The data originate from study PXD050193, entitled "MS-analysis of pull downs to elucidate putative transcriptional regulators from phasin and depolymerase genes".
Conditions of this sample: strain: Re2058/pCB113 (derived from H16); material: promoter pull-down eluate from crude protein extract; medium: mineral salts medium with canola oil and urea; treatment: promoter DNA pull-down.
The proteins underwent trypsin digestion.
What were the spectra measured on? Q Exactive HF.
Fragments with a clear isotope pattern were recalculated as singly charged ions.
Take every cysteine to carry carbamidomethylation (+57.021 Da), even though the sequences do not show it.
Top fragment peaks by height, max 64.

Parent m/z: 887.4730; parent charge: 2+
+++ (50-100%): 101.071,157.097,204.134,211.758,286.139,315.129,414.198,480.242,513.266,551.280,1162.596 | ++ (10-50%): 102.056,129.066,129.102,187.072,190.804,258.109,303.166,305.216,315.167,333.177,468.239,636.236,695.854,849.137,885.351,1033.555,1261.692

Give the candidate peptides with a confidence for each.
VGEQVVEGAQLLAFEGK - 0.99

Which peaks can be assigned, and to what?
204.134,y2
333.177,y3
480.242,y4
551.280,y5
1033.555,y10
1162.596,y11
1261.692,y12
157.097,b2
286.139,b3
414.198,b4
513.266,b5
315.167,y3-H2O
129.102,a2
129.066,int GA
187.072,int GE
258.109,int EQ
315.129,int GEQ
101.071,Q immonium
102.056,E immonium